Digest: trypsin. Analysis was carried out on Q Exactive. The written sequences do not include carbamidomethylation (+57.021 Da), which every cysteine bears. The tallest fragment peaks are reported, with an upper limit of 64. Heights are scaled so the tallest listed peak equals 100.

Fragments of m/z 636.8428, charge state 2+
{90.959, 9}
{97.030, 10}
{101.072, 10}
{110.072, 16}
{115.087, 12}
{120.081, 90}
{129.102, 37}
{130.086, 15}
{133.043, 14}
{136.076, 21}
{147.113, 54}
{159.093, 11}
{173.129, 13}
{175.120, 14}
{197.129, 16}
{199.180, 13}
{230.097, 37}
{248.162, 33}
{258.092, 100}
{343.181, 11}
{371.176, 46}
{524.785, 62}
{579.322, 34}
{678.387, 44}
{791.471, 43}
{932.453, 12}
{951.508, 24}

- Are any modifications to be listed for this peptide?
  Yes, the peptide has cyclisation to pyroglutamate on the N-terminus.

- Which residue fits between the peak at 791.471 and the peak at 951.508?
  The spacing comes out at 160.037. That corresponds to cysteine (C) with carbamidomethylation, residue mass 160.031.

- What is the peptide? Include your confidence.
  [Gln->pyro-Glu]-QIPCIVSMLTK
Match probability: 0.99

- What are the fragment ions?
  imm Q = 101.072; y1-18 = 129.102; y1-17 = 130.086; imm C(cam) = 133.043; y1 = 147.113; a2 = 197.129; PC-28 internal = 230.097; y2 = 248.162; PC internal = 258.092; IPC internal = 371.176; y9^2 = 524.785; y5 = 579.322; y6 = 678.387; y7 = 791.471; y8 = 951.508